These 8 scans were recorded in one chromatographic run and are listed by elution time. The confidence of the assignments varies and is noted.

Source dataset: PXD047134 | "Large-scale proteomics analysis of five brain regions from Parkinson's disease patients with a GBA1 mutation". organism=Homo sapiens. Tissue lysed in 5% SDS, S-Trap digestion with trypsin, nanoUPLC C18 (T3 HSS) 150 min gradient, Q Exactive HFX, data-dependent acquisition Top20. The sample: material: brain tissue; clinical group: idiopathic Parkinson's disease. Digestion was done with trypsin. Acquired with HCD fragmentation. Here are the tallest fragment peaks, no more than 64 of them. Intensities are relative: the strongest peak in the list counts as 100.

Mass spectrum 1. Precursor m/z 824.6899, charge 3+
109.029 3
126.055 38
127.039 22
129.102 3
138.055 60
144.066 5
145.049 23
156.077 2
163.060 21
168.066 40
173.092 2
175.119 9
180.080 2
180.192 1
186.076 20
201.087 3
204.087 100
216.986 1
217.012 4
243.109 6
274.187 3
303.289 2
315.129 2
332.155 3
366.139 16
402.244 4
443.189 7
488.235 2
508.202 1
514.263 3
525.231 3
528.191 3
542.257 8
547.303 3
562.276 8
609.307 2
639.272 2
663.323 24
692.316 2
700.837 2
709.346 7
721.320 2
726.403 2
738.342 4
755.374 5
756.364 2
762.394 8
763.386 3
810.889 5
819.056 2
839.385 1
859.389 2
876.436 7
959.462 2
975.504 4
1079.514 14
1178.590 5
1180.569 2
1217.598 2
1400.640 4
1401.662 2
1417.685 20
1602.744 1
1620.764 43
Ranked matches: {"AENQVN[Glycan:HexNAc2Hex4]VTC[Carbamidomethyl]QVR": "good, 90%"}
Identified fragments:
| m/z | ion |
|---|---|
| 175.119 | y1 |
| 274.187 | y2 |
| 402.244 | y3 |
| 562.276 | y4 |
| 663.323 | y5 |
| 762.394 | y6 |
| 876.436 | y7 |
| 975.504 | y8 |
| 1217.598 | y10 |
| 609.307 | y10 2+ |
| 201.087 | b2 |
| 315.129 | b3 |
| 443.189 | b4 |
| 542.257 | b5 |
| 755.374 | b7 |
| 525.231 | b5-NH3 |
| 639.272 | b6-NH3 |
| 738.342 | b7-NH3 |
| 839.385 | b8-NH3 |
| 173.092 | a2 |
| 514.263 | a5 |
| 138.055 | ox HexNAc fragment |
| 144.066 | ox HexNAc fragment |
| 168.066 | ox HexNAc-2H2O |
| 186.076 | ox HexNAc-H2O |
| 204.087 | ox HexNAc |
| 366.139 | ox HexHexNAc |
| 528.191 | ox Hex2HexNAc |
| 709.346 | Y0 2+ |
| 810.889 | Y1 2+ |
| 1417.685 | Y0 |
| 1620.764 | Y1 |
| 243.109 | int NQ |

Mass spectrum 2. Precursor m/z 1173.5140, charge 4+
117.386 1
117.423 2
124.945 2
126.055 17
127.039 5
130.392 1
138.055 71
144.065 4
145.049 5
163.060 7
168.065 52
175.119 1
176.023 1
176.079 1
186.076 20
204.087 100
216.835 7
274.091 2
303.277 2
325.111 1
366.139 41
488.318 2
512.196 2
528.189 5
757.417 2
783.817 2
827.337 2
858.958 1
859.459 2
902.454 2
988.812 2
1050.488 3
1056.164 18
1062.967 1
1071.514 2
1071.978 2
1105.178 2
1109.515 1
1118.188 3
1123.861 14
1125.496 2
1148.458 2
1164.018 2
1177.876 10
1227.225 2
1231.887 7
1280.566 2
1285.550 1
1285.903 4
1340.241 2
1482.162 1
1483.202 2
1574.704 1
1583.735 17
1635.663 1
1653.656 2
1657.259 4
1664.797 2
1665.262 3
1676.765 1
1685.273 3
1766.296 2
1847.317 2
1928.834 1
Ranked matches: {"DEGTYTC[Carbamidomethyl]ALHHSGHSPPISSQN[Glycan:HexNAc3Hex6Fuc1]VTVLR": "good, 90%"}
Species: Homo sapiens
Identified fragments:
| m/z | ion |
|---|---|
| 175.119 | y1 |
| 488.318 | y4 |
| 1148.458 | b10 |
| 1285.550 | b11 |
| 783.817 | b14 2+ |
| 1653.656 | b15 |
| 827.337 | b15 2+ |
| 1635.663 | b15-H2O |
| 1280.566 | b24-NH3 2+ |
| 138.055 | ox HexNAc fragment |
| 144.065 | ox HexNAc fragment |
| 168.065 | ox HexNAc-2H2O |
| 186.076 | ox HexNAc-H2O |
| 204.087 | ox HexNAc |
| 366.139 | ox HexHexNAc |
| 512.196 | ox HexHexNAcFuc |
| 528.189 | ox Hex2HexNAc |
| 1056.164 | Y1 3+ |
| 1123.861 | Y2 3+ |
| 1177.876 | Y3 3+ |
| 1231.887 | Y4 3+ |
| 1285.903 | Y5 3+ |
| 1583.735 | Y1 2+ |
| 1685.273 | Y2 2+ |
| 1766.296 | Y3 2+ |
| 1847.317 | Y4 2+ |

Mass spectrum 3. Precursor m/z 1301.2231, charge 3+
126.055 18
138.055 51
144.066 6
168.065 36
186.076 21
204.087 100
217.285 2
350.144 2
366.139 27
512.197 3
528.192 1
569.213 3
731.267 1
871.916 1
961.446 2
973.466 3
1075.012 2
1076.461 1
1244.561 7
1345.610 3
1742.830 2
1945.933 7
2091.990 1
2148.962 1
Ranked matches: {"IGNITPADAGTYYC[Carbamidomethyl]VK, glycosylated (about 2159 Da of glycan, composition uncertain)": "good, 90%"}
Identified fragments:
| m/z | ion |
|---|---|
| 961.446 | y8 |
| 1076.461 | y9 |
| 1244.561 | y11 |
| 1345.610 | y12 |
| 138.055 | ox HexNAc fragment |
| 144.066 | ox HexNAc fragment |
| 168.065 | ox HexNAc-2H2O |
| 186.076 | ox HexNAc-H2O |
| 204.087 | ox HexNAc |
| 366.139 | ox HexHexNAc |
| 512.197 | ox HexHexNAcFuc |
| 528.192 | ox Hex2HexNAc |
| 871.916 | Y0 2+ |
| 973.466 | Y1 2+ |
| 1075.012 | Y2 2+ |
| 1742.830 | Y0 |
| 1945.933 | Y1 |
| 2091.990 | Y1+Fuc |
| 2148.962 | Y2 |

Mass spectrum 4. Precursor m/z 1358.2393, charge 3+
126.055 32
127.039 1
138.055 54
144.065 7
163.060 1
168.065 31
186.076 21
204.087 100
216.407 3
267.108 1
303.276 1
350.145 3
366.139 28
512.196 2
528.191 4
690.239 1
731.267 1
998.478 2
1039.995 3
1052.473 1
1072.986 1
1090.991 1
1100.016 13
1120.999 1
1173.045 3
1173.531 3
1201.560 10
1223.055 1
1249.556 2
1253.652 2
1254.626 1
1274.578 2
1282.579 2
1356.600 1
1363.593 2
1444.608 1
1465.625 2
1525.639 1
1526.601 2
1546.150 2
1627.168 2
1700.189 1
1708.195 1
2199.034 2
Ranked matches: unidentified

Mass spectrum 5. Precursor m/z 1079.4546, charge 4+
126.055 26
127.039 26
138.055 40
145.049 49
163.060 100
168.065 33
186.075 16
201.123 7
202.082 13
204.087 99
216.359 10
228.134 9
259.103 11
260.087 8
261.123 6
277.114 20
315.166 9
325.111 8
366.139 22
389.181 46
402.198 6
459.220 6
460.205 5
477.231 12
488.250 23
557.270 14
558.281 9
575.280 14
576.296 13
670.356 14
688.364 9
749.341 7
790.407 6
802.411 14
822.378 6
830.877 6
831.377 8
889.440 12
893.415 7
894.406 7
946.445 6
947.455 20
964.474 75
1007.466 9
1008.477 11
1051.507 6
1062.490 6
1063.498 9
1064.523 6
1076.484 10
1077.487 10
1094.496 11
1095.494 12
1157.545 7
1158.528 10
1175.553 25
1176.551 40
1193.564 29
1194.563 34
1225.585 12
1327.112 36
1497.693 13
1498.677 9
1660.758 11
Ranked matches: unknown

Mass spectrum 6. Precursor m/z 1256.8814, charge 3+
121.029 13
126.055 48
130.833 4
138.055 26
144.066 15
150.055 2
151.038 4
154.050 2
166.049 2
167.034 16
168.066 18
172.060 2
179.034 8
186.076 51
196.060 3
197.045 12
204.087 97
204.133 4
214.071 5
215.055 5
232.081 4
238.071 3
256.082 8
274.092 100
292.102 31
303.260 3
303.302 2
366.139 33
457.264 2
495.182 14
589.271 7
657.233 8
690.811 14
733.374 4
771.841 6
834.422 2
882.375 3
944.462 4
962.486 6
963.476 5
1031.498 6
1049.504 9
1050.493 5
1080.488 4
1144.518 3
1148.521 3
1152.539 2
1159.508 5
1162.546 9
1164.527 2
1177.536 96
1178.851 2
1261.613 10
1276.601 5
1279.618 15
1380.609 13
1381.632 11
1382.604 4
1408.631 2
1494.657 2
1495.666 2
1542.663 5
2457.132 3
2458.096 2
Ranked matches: no reliable match

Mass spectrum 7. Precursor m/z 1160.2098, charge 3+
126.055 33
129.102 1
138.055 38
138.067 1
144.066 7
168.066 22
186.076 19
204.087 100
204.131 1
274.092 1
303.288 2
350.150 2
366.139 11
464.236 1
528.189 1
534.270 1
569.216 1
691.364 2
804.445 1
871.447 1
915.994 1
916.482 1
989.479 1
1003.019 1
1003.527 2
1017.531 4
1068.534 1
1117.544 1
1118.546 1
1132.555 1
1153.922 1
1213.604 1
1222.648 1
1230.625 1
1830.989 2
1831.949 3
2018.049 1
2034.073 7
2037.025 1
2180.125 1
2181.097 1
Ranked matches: {"FAMLANNNLQILNIN[Glycan:HexNAc5Hex3Fuc1]K": "good, 90%"}
Species: Homo sapiens
Identified fragments:
| m/z | ion |
|---|---|
| 350.150 | b3 |
| 534.270 | b5 |
| 989.479 | b9 |
| 1117.544 | b10 |
| 1230.625 | b11 |
| 129.102 | y1-H2O |
| 1213.604 | b11-NH3 |
| 138.055 | ox HexNAc fragment |
| 144.066 | ox HexNAc fragment |
| 168.066 | ox HexNAc-2H2O |
| 186.076 | ox HexNAc-H2O |
| 204.087 | ox HexNAc |
| 366.139 | ox HexHexNAc |
| 528.189 | ox Hex2HexNAc |
| 915.994 | Y0 2+ |
| 1017.531 | Y1 2+ |
| 1830.989 | Y0 |
| 2180.125 | Y1+Fuc |
| 1118.546 | b10 isotope |

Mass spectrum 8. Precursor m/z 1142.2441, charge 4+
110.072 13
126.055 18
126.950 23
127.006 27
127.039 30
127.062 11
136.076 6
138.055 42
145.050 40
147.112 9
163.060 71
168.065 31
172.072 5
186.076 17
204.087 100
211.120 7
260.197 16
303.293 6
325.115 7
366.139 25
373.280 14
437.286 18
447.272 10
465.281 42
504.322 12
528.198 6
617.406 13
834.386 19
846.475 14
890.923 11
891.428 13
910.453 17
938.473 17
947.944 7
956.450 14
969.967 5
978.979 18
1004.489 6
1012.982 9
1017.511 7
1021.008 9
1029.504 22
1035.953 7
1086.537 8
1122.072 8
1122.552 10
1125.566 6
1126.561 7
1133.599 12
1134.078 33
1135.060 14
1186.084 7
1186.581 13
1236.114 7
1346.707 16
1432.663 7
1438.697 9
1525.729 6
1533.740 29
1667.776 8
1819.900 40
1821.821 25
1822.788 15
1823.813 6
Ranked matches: no peptide assigned